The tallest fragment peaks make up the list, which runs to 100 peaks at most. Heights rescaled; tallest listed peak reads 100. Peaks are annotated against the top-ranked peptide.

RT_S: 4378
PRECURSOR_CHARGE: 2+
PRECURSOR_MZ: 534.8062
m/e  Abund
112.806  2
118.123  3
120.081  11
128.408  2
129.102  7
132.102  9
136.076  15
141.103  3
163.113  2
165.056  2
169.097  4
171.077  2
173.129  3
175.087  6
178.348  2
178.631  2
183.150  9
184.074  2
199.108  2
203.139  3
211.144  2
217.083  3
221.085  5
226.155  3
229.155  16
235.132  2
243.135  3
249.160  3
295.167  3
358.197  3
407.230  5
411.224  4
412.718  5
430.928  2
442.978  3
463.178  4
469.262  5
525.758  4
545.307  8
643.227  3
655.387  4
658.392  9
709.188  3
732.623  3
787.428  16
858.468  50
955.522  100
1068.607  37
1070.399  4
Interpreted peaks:
ion	m/z
y1 +L	132.102
y4 +QRE	545.307
y5 +L	658.392
y6 +E	787.428
y7 +A	858.468
y8 +P	955.522
b2 +LP	211.144
b4 +AE	411.224
b8²⁺	469.262
y2-H2O	243.135
a2	183.150
precursor	1068.607
internal-PA-CO	141.103
internal-PA	169.097
Best candidate: LPAELQREL [confident]
Modifications: none
Elemental formula: C47H81N13O15
Monoisotopic mass: 1067.5975 Da
Precursor mass error: +0.3 ppm
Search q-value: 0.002
Organism: Homo sapiens
Neutral mass: 1067.598 Da

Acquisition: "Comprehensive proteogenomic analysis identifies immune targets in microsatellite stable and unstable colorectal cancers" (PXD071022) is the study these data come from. The sample is from Homo sapiens. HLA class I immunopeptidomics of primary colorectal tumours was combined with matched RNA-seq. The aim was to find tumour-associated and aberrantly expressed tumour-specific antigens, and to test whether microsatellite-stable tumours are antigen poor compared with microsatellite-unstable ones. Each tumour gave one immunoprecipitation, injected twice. Recorded for this sample: material: primary tumor tissue (rectum); clinical group: rectum adenocarcinoma; extract: HLA class I peptides (W6/32 immunoprecipitation). No protease was used to prepare these peptides. Data were collected on Orbitrap Ascend.